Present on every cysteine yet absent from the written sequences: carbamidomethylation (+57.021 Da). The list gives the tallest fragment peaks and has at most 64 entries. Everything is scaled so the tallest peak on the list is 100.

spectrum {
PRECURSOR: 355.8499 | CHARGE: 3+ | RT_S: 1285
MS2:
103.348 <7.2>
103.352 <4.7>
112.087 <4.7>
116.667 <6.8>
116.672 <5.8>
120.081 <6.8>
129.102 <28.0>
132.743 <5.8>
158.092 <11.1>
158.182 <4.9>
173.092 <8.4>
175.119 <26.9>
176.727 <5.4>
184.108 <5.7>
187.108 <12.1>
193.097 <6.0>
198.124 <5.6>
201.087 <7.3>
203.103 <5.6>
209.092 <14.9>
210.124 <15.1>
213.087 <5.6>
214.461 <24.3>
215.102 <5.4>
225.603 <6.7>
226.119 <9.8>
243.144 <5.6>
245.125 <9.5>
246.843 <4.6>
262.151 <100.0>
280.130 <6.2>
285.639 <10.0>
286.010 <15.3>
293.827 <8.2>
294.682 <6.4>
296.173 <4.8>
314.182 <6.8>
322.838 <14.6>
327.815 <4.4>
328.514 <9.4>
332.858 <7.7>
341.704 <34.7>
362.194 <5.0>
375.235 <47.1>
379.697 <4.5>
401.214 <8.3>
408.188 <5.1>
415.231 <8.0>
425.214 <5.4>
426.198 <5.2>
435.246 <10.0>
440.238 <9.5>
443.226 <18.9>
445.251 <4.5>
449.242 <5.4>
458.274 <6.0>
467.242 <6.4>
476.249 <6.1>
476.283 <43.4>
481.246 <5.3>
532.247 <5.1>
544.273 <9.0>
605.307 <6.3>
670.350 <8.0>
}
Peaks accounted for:
m/z 112.087: immonium R-NH3
m/z 158.092: y1-NH3
m/z 173.092: int(AE-CO)
m/z 175.119: y1
m/z 201.087: int(AE)
m/z 226.119: b2-NH3
m/z 243.144: b2
m/z 245.125: y2-NH3
m/z 262.151: y2
m/z 296.173: b3-H2O
m/z 314.182: b3
m/z 375.235: y3
m/z 415.231: a4
m/z 425.214: b4-H2O
m/z 426.198: b4-NH3
m/z 443.226: b4
m/z 458.274: y4-H2O
m/z 467.242: y8-H2O^2
m/z 476.249: y8^2
m/z 476.283: y4
m/z 605.307: y5-H2O
Call: NKAEM[Oxidation]TLSR
Match confidence: 99%
Modified residues: oxidation on M5
Monoisotopic mass: 1064.5284 Da
Mass error: -0.5 ppm
Bond coverage: 8 of 8
From protein: Inactive pancreatic lipase-related protein 1 (Pnliprp1, A0A2B4SNE4)
Taxon: Stylophora pistillata
Order taken from the database: none

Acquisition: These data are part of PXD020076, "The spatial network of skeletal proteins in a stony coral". The sample originates from Stylophora pistillata. Recorded for this sample: material: skeleton (cleaned skeletal powder); treatment: BS3 cross-linking; extract: EDTA-soluble skeletal organic matrix. The protease used was trypsin. MS instrument: Q Exactive HF.